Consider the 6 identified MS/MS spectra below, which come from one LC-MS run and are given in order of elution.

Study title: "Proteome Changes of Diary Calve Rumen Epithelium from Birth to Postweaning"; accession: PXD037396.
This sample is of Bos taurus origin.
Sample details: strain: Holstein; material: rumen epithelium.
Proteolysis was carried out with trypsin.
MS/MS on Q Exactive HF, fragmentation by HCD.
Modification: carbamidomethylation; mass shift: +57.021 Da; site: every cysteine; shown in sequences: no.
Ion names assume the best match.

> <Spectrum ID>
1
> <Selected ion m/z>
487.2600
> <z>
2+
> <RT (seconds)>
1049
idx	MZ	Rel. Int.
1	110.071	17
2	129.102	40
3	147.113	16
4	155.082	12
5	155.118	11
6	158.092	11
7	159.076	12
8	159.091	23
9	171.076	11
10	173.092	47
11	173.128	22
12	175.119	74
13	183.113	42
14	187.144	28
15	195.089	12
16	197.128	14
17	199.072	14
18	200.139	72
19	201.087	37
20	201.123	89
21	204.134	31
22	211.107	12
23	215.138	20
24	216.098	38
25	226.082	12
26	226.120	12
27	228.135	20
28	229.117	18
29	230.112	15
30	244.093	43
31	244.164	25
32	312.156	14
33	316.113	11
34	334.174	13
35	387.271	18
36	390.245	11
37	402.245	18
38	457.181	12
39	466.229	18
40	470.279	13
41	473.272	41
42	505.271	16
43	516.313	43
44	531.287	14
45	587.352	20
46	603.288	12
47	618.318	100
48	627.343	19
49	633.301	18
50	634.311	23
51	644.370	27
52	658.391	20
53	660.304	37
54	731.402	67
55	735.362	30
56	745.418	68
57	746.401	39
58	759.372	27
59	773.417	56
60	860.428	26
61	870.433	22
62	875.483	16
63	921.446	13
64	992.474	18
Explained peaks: 147.113 (y1), 204.134 (y2), 466.229 (y4), 603.288 (y5), 660.304 (y6), 759.372 (y7), 860.428 (y8), 215.138 (b2), 129.102 (y1-H2O), 197.128 (b2-H2O), 187.144 (a2), 110.071 (immonium H)
Match: LTVGHFDGK [very likely]
Elemental formula: C44H68N12O13
Calculated monoisotopic mass: 972.5029 Da
Share of listed intensity explained: 16%
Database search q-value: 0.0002
Protein's organism: Bos taurus
Precursor neutral mass: 972.505 Da
Order not fixed by the main ion series: F6-D7
Likely interfering peptide: NEISELNR, 2+, precursor 487.75. Ions: 175.119 (y1), 244.093 (b2), 402.245 (y3), 531.287 (y4), 618.318 (y5), 731.402 (y6)

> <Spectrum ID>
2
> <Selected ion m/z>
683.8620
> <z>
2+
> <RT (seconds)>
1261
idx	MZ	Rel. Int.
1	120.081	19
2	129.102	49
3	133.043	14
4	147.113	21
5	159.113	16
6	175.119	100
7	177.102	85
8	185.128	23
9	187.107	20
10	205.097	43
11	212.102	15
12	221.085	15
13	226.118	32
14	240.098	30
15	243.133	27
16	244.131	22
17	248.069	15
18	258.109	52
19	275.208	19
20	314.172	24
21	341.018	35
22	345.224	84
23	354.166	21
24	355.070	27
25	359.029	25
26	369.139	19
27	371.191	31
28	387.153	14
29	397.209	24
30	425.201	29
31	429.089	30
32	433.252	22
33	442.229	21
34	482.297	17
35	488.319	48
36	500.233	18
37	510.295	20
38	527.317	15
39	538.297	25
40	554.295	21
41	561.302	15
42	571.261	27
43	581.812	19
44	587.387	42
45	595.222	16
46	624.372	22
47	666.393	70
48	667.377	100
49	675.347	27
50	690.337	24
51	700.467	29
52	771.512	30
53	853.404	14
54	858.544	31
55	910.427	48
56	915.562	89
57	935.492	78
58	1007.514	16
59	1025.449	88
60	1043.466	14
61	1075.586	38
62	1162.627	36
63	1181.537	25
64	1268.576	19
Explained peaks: 147.113 (y1), 275.208 (y2), 488.319 (y5), 587.387 (y6), 700.467 (y7), 771.512 (y8), 858.544 (y9), 915.562 (y10), 1075.586 (y11), 538.297 (y11 2+), 1162.627 (y12), 581.812 (y12 2+), 205.097 (b2), 129.102 (y1-H2O), 177.102 (a2), 675.347 (precursor-NH3 2+), 120.081 (immonium F), 133.043 (immonium C(cam))
Match: GFSCGSAIVGGVKK [near certain]
Elemental formula: C59H99N17O18S
Calculated monoisotopic mass: 1365.7075 Da
Share of listed intensity explained: 32%
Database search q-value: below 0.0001
Protein's organism: Bos taurus
Precursor neutral mass: 1365.709 Da
Order not fixed by the main ion series: G1-F2, G10-V12

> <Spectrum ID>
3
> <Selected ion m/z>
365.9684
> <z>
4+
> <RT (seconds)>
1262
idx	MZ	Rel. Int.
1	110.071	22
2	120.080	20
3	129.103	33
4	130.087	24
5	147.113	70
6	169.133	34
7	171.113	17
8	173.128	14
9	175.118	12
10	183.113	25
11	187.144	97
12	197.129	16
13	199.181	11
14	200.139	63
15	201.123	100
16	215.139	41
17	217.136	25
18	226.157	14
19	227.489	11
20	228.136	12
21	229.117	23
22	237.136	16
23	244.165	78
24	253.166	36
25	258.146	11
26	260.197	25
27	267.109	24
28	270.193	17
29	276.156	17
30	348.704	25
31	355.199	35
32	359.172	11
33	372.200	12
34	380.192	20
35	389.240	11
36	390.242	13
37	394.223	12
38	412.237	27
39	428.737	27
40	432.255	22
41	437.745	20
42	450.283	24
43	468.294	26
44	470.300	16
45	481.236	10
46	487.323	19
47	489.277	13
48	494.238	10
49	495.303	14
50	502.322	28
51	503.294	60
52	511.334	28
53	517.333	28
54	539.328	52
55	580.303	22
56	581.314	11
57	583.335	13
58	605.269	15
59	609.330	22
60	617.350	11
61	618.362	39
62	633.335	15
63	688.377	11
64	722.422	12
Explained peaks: 147.113 (y1), 244.165 (y2), 609.330 (y5), 722.422 (y6), 412.237 (y7 2+), 270.193 (b2), 468.294 (b4), 539.328 (b5), 129.103 (y1-H2O), 130.087 (y1-NH3), 226.157 (y2-H2O), 253.166 (b2-NH3), 175.118 (b3-H2O 2+), 450.283 (b4-H2O), 511.334 (a5), 380.192 (internal LEH), 110.071 (immonium H)
Match: IRPTAVTLEHVPK [near certain]
Elemental formula: C66H113N19O18
Calculated monoisotopic mass: 1459.8511 Da
Share of listed intensity explained: 32%
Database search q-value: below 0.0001
Protein's organism: Bos taurus
Precursor neutral mass: 1459.844 Da
Order not fixed by the main ion series: I1-R2, P3-T4, E9-V11

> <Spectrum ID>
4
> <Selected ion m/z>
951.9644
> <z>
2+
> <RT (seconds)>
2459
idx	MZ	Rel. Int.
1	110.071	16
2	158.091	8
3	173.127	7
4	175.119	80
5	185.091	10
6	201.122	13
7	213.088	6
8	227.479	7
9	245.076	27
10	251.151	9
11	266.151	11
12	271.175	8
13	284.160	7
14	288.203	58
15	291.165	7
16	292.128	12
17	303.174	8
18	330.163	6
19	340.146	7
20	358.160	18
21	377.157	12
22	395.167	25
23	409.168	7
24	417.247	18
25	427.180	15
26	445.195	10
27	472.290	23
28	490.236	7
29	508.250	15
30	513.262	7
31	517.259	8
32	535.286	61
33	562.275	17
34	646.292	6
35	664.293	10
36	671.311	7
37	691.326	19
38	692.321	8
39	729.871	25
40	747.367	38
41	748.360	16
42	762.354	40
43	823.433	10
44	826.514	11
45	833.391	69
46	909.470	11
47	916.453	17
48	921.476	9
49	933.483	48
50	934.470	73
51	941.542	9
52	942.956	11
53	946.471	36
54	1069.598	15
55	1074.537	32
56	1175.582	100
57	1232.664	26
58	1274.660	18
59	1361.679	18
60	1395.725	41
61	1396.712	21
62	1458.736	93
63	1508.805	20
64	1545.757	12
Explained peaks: 175.119 (y1), 303.174 (y2), 562.275 (y4), 762.354 (y6), 833.391 (y7), 946.471 (y8), 1074.537 (y9), 1175.582 (y10), 1274.660 (y11), 1361.679 (y12), 1458.736 (y13), 729.871 (y13 2+), 1545.757 (y14), 245.076 (b2), 358.160 (b3), 445.195 (b4), 158.091 (y1-NH3), 340.146 (b3-H2O), 427.180 (b4-H2O), 330.163 (a3), 942.956 (precursor-H2O 2+), 173.127 (internal LS-CO), 185.091 (internal SP), 201.122 (internal LS), 266.151 (internal PSV-H2O), 284.160 (internal PSV), 513.262 (internal PSVTQ)
Match: EDLSPSVTQLAAECVQR [near certain]
Elemental formula: C78H131N23O30S
Calculated monoisotopic mass: 1901.9153 Da
Share of listed intensity explained: 50%
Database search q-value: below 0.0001
Protein's organism: Bos taurus
Precursor neutral mass: 1901.914 Da
Order not fixed by the main ion series: E1-D2, A12-E13, C14-V15

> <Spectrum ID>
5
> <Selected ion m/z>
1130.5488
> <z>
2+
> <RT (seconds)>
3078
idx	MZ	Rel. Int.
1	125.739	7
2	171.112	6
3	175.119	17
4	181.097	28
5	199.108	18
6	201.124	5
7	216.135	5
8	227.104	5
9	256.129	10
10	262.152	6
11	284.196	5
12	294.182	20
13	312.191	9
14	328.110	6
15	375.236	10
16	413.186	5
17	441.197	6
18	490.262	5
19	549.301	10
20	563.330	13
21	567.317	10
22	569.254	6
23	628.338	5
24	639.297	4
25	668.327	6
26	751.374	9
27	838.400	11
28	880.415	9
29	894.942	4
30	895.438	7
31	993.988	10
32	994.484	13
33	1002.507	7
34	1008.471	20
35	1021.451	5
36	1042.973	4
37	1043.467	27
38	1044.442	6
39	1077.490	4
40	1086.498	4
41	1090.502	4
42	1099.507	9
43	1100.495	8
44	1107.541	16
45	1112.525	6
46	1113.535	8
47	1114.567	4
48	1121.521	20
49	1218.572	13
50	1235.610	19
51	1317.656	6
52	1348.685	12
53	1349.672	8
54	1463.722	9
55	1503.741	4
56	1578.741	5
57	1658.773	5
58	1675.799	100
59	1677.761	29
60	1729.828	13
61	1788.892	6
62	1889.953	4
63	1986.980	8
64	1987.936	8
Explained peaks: 175.119 (y1), 262.152 (y2), 1002.507 (y9), 1218.572 (y11), 1317.656 (y12), 1503.741 (y13), 1729.828 (y15), 1043.467 (b20 2+), 1099.507 (y10-H2O), 1100.495 (y10-NH3), 1086.498 (y20-NH3 2+), 1121.521 (precursor-H2O 2+)
Match: ADGSSLPEWVTDNAGTLHFSR [very likely]
Elemental formula: C98H146N28O34
Calculated monoisotopic mass: 2259.0556 Da
Share of listed intensity explained: 19%
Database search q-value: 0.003
Protein's organism: Bos taurus
Precursor neutral mass: 2259.083 Da
Order not fixed by the main ion series: A1-L6, P7-E8, T11-D12, N13-F19

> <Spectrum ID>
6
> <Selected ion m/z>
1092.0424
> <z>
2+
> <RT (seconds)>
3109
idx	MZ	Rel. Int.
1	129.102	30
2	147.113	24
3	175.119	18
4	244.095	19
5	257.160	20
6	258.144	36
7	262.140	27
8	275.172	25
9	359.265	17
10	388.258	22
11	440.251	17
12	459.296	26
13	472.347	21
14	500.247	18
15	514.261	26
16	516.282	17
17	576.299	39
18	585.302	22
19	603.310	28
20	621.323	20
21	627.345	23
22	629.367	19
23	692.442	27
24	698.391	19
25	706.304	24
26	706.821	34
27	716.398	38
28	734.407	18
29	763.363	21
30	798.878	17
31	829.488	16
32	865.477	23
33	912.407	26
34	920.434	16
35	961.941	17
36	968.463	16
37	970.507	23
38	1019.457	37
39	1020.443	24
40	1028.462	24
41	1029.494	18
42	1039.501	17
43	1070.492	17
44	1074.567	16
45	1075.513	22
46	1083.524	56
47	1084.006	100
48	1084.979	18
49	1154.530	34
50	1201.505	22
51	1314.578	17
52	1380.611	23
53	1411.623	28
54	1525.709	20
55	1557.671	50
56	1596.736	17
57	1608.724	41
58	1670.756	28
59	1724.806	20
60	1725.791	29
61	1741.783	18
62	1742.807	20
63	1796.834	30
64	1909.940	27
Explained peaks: 147.113 (y1), 275.172 (y2), 388.258 (y3), 459.296 (y4), 500.247 (b4), 968.463 (b8), 1039.501 (b9), 1154.530 (b10), 1411.623 (b12), 1724.806 (b15), 129.102 (y1-H2O), 257.160 (y2-H2O), 258.144 (y2-NH3), 1083.524 (precursor-NH3 2+)
Match: DEVRPEEIADQELAEALQK [near certain]
Elemental formula: C92H151N25O36
Calculated monoisotopic mass: 2182.0754 Da
Share of listed intensity explained: 23%
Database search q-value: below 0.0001
Protein's organism: Bos taurus
Precursor neutral mass: 2182.070 Da
Order not fixed by the main ion series: D1-R4, P5-I8, Q11-E12, L13-E15